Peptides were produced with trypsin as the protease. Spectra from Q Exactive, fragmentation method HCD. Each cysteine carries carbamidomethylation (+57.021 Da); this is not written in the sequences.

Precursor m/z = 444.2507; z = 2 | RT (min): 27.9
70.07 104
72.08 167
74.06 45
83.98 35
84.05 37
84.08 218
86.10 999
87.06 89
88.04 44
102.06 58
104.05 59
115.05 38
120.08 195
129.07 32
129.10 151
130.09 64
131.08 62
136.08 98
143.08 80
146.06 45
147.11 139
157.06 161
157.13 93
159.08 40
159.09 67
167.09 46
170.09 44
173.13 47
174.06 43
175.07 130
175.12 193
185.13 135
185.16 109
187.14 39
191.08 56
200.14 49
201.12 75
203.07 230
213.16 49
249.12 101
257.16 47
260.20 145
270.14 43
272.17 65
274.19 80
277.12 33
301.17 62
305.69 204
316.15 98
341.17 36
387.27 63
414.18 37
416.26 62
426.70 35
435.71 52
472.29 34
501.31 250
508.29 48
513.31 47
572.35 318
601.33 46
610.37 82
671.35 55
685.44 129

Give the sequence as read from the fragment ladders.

A neutral mass of 886.487 Da follows from the precursor at m/z 444.2507 with charge 2+.

y series, C-terminal end first, starting from the mass of water plus a proton (19.018):
y1 175.12: +156.10 = R
y2 274.19: +99.07 = V
y3 387.27: +113.08 = L/I
y4 501.31: +114.04 = N
y5 572.35: +71.04 = A
y6 685.44: +113.09 = L/I
Delta mass, final y ion to intact peptide (MH+): 202.05 = perhaps D + S (order unknown)

b ladder from the N-terminus, baseline proton = 1.007:
b2 203.07: +202.06 = perhaps A + M, or D + S (order unknown)
b3 316.15: +113.08 = L/I

These steps get as far as {202.06}LANLVR, leaving the gaps open. Leu and Ile weigh the same, so both are written L.

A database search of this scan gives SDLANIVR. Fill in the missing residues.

Gap 202.06 -> SD (202.059)
Peptide mass: 886.487 Da (calculated).

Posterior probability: 99%
Identified fragments: V immonium (72.08), L/I immonium (86.10), N immonium (87.06), D immonium (88.04), internal LA-CO (157.13), a2+ (175.07), y1+ (175.12), internal LA (185.13), internal IV-CO (185.16), b2+ (203.07), internal IV (213.16), y2-NH3+ (257.16), y2+ (274.19), b3+ (316.15), y3+ (387.27), y4+ (501.31), y5+ (572.35), y6+ (685.44)